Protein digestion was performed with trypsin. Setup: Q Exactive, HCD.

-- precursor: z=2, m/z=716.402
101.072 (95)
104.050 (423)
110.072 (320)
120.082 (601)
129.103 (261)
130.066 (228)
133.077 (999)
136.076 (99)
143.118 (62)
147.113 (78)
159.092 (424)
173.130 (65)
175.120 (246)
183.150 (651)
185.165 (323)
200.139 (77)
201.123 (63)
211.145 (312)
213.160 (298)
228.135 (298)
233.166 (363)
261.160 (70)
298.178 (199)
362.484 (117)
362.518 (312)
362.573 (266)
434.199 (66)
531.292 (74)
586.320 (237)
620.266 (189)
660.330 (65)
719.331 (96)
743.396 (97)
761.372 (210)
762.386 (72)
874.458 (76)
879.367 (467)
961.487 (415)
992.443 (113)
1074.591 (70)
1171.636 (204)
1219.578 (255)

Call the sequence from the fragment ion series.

The precursor ion (m/z 716.402, charge 2+) has a neutral mass of 1430.789 Da.

y series, reading in from the C-terminus, initial value water plus a proton (19.018):
y1 147.113: +128.095 = K
y? 531.292: +384.179 = an unresolved gap
y? 660.330: +129.038 = E
y? 761.372: +101.042 = T
y? 874.458: +113.086 = L/I
y? 961.487: +87.029 = S
y? 1171.636: +210.149 = a gap (could be L/I + P, in either order)
Gap between the last y ion and the whole peptide (MH+): 260.16 = a gap (could be F + L/I, in either order)

Putting the steps together: [260.16][210.149]SLTE[384.179]K. This is not a full sequence. Any L could be I.

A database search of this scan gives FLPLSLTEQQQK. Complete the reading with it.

260.16 = FL (calculated 260.152)
210.149 = PL (calculated 210.137)
384.179 = QQQ (calculated 384.176)
The peptide's calculated mass is 1430.777 Da.

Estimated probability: 99%
Annotation:
101.072,immonium Q
120.082,immonium F
129.103,y(1)-H2O+
147.113,y(1)+
233.166,a(2)+
261.160,b(2)+
298.178,internal PLS
531.292,y(4)+
586.320,y(10)++
660.330,y(5)+
761.372,y(6)+
874.458,y(7)+
961.487,y(8)+
1074.591,y(9)+
1171.636,y(10)+